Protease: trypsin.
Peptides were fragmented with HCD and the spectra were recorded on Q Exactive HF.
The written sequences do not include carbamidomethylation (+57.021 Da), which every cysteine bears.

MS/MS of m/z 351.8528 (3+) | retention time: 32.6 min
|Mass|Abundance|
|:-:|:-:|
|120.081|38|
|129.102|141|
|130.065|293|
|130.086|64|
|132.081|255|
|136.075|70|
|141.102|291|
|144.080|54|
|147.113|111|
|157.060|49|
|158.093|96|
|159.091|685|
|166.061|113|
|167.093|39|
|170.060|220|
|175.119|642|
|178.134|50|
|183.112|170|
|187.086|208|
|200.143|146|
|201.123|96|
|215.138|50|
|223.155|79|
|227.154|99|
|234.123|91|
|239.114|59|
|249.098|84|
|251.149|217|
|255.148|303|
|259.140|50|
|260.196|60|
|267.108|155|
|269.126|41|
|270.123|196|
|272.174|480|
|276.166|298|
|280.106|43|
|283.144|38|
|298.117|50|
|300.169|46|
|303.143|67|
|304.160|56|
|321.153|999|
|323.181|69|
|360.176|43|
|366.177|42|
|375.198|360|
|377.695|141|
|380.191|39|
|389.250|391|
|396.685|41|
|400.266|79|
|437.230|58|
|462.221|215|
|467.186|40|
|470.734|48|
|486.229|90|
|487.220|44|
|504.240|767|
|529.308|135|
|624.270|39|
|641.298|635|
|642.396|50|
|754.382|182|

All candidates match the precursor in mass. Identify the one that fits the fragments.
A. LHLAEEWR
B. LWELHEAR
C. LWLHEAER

Option C: LWLHEAER.

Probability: 99%
Matched peaks: 158.09 -> y_1-NH3 | 159.09 -> imm(W) | 175.12 -> y_1 | 223.16 -> int LH-CO | 239.11 -> int HE-CO | 249.10 -> int HE-H2O | 251.15 -> int LH | 267.11 -> int HE | 272.17 -> a_2 | 300.17 -> b_2 | 304.16 -> y_2 | 321.15 -> y_5++ | 375.20 -> y_3 | 377.70 -> y_6++ | 380.19 -> int LHE | 437.23 -> int WLH | 462.22 -> y_7-NH3++ | 467.19 -> int HEAE | 470.73 -> y_7++ | 486.23 -> y_4-H2O | 504.24 -> y_4 | 624.27 -> y_5-NH3 | 641.30 -> y_5 | 754.38 -> y_6